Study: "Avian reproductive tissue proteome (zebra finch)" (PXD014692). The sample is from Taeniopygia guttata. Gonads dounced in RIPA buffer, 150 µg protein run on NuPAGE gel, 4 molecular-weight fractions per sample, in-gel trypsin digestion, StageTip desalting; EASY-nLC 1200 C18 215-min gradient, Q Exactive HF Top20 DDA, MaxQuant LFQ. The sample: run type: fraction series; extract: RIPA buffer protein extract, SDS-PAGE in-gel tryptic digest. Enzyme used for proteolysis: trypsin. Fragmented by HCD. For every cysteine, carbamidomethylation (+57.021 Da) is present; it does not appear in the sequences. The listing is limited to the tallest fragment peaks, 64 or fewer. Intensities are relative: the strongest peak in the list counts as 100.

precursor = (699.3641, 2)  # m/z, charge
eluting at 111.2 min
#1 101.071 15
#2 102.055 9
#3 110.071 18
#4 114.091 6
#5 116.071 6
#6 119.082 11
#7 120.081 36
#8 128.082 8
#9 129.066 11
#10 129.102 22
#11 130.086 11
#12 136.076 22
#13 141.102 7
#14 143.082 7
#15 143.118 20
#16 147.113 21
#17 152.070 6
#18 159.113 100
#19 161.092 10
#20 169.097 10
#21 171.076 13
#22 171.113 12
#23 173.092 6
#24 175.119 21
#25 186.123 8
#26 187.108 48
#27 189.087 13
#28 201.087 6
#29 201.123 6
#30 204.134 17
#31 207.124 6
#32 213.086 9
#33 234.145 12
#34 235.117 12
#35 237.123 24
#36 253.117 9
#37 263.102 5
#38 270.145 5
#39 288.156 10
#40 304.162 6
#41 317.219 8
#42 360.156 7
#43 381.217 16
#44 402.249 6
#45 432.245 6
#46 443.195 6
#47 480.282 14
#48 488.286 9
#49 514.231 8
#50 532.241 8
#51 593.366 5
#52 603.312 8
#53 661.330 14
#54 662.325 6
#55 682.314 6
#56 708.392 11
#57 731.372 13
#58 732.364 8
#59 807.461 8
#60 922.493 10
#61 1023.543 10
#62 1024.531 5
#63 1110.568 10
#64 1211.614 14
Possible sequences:
  SVTSTDVDIVFSK: 99%
Elemental formula: C61H100N14O23
Monoisotopic mass: 1396.7086 Da
Precursor mass error: +3.6 ppm
Intensity explained: 51%
Bonds covered: 11 of 12
Protein: Tubulin polymerization-promoting protein family member 3 (TPPP3, H0Z5T1)
Protein positions: 142-154
Taxon: Taeniopygia guttata
Observed mass: 1396.714 Da
Annotation:
120.081: imm. F
129.102: y1-H2O
130.086: y1-NH3
147.113: y1
159.113: a2
161.092: internal-TS-CO
169.097: b2-H2O
171.076: internal-TS-H2O
187.108: b2
189.087: internal-TS
201.123: internal-VT
234.145: y2
270.145: b3-H2O
288.156: b3
381.217: y3
480.282: y4
593.366: y5
708.392: y6
807.461: y7
922.493: y8
1023.543: y9
1110.568: y10
1211.614: y11